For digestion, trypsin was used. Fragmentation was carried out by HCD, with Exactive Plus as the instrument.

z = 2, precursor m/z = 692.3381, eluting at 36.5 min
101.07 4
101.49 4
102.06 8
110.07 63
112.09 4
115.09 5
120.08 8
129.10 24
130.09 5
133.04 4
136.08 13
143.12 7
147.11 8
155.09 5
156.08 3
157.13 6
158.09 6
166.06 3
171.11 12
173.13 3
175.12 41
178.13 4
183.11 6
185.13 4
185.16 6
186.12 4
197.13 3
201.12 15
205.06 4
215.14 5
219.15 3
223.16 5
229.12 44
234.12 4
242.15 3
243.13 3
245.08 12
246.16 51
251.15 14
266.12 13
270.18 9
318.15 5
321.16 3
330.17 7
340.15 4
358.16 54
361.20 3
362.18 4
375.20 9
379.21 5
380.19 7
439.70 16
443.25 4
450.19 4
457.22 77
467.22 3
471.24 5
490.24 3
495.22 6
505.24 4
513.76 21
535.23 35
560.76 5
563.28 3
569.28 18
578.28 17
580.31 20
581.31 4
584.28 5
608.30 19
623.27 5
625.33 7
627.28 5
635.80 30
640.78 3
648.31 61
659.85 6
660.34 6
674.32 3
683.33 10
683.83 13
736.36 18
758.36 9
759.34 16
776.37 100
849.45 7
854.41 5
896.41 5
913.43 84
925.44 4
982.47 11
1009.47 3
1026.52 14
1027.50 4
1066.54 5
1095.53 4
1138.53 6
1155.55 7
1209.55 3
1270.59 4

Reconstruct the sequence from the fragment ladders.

The precursor, m/z 692.3381 with charge state 2+, has neutral mass 1382.662 Da.

y series | from C-terminus | start H2O + H+ (19.018):
y1 175.12: +156.10 = R
y2 246.16: +71.04 = A
y3 375.20: +129.04 = E
y4 535.23: +160.03 = C(+57.02)
y5 648.31: +113.08 = L/I
y6 776.37: +128.06 = Q
y7 913.43: +137.06 = H
y8 1026.52: +113.09 = L/I
y9 1155.55: +129.03 = E
y10 1270.59: +115.04 = D
Going from the last y ion to the whole peptide (MH+): 113.08 = L/I

The b ladder begins at 1.007 (a proton) and is read from the N-terminus:
b2 229.12: +228.11 = a gap (could be D + L/I, or E + V, or M + P, in either order)
b3 358.16: +129.04 = E
b4 471.24: +113.08 = L/I
b5 608.30: +137.06 = H
b6 736.36: +128.06 = Q
b7 849.45: +113.09 = L/I
b8 1009.47: +160.02 = C(+57.02)
b9 1138.53: +129.06 = E
b10 1209.55: +71.02 = A
End of the b ladder to MH+ - H2O: 156.11 = R

The matched peptide is LDELHQLC(cam)EAR, calculated mass 1382.661 Da. The masses do not tell L from I, so that choice is not read from the ladders.

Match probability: 0.99
Peak assignments:
y6: 776.37
y7: 913.43
y7++: 457.22
Imm-H: 110.07
y5: 648.31
b3: 358.16
y2: 246.16
b2: 229.12
y1: 175.12
y4: 535.23
y10++: 635.80
y8++: 513.76
a5: 580.31
b5: 608.30
y9-H2O++: 569.28
b6: 736.36
y9++: 578.28
y6-NH3: 759.34
a2: 201.12
y8: 1026.52
internal LH: 251.15
internal HQ: 266.12
parent-NH3++: 683.83
internal DE: 245.08
parent-H2O++: 683.33
y6-H2O: 758.36
y3: 375.20
Imm-E: 102.06
internal ELH: 380.19
y9: 1155.55
b7: 849.45
a3: 330.17
y1-NH3: 158.09
internal DELH: 495.22
b9: 1138.53
internal EL-CO: 215.14
internal LHQ: 379.21
internal LH-CO: 223.16
y7-NH3: 896.41
b4: 471.24
y10-NH3++: 627.28
Imm-R-NH3: 112.09
Imm-Q: 101.07
a4: 443.25
y10: 1270.59
internal ELH-H2O: 362.18
b3-H2O: 340.15
b8++: 505.24
Imm-C(cam): 133.04
b8: 1009.47
internal EL: 243.13
internal QL: 242.15
b10: 1209.55